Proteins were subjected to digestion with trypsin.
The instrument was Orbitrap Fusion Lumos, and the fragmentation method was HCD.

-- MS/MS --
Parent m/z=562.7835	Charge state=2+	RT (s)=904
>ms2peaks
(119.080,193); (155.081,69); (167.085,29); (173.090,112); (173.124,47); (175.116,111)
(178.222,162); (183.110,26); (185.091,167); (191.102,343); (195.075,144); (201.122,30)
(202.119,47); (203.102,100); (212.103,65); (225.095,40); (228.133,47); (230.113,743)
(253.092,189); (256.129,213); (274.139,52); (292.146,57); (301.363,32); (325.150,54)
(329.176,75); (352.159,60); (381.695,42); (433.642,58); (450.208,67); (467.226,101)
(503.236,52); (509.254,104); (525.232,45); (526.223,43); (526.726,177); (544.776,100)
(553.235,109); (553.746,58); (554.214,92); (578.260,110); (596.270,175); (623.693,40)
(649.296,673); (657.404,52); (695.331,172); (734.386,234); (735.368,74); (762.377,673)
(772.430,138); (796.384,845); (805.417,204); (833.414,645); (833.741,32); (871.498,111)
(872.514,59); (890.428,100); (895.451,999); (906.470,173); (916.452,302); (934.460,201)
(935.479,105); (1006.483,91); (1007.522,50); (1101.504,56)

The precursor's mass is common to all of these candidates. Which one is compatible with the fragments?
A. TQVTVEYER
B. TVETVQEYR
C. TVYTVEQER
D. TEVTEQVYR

Choice A, TQVTVEYER. Matching b and y ions: 8 for A, 3 for B, 2 for C and 1 for D.

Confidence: very strong
Ions assigned: y1 175.116; a2 202.119; b2-18 212.103; b2 230.113; b3 329.176; y3 467.226; y4-18 578.260; y4 596.270; y5 695.331; y6 796.384; y7 895.451; y8-17 1006.483